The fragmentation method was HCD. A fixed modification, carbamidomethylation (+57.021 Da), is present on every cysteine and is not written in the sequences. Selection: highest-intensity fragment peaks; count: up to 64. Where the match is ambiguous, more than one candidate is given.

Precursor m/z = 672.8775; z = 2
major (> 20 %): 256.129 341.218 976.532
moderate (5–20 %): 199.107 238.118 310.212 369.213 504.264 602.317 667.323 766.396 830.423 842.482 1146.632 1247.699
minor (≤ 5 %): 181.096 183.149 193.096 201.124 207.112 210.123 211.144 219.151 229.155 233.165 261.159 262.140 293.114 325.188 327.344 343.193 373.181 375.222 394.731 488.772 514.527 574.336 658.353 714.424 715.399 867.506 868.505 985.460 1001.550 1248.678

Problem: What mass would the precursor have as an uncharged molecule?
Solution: 1343.740 Da; that is (m/z − 1.00728) times 2.

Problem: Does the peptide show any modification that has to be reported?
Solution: Yes, namely deamidation on N11.

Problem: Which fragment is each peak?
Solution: 181.096 is b2-H2O | 183.149 is internal-IP-CO | 199.107 is b2 | 211.144 is internal-IP | 238.118 is b3-H2O | 256.129 is b3 | 262.140 is y2 | 293.114 is internal-YE | 310.212 is internal-PIV | 341.218 is a4 | 369.213 is b4 | 375.222 is y3 | 488.772 is y8++ | 504.264 is y4 | 602.317 is internal-PIVYE | 667.323 is y5 | 715.399 is internal-PIVYEL | 766.396 is y6 | 976.532 is y8 | 1146.632 is y10 | 1247.699 is y11

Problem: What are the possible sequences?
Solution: PTGIPIVYELN(+0.98)K
Confidence: high, 99%

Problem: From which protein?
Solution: Phosphoglycerate mutase 2 (PGAM2, P15259), residues 211 to 222.

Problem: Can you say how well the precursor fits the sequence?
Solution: The m/z calculates to 672.8741, so the error is +5.0 ppm.